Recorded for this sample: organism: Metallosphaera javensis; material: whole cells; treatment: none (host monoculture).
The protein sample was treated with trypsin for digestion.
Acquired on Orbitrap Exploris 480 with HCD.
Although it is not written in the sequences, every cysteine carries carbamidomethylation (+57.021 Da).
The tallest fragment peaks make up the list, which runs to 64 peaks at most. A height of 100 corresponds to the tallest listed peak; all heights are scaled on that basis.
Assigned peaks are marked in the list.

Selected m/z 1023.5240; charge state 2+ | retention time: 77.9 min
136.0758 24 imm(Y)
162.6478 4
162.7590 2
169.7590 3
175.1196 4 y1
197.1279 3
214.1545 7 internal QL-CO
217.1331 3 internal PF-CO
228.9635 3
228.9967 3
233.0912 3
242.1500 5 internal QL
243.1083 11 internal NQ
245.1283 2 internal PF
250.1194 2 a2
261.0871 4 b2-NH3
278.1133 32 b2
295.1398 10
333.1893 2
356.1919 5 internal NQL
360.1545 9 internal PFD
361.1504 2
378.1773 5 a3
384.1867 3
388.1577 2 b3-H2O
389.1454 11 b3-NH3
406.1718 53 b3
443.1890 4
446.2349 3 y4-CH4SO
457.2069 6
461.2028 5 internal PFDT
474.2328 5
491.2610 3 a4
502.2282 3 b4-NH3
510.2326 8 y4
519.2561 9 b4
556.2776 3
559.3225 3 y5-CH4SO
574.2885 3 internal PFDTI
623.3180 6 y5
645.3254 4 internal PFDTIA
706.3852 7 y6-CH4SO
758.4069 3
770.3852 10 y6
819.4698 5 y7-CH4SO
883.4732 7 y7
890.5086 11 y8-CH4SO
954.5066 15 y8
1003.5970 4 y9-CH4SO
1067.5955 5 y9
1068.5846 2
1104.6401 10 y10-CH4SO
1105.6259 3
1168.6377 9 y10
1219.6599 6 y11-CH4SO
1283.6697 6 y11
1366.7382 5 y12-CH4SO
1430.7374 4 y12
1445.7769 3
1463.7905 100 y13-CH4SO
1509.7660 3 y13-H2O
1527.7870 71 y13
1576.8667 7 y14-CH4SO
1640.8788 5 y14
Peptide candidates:
1) YNQLPFDTIALFISM[Oxidation]TR - confident, 99%
Modifications: oxidation on M15
Molecular formula: C94H144N22O27S
Theoretical neutral mass: 2045.0292 Da
Precursor mass error: +2.1 ppm
Intensity explained: 88%
Bond coverage: 13 of 16
Observed mass: 2045.033 Da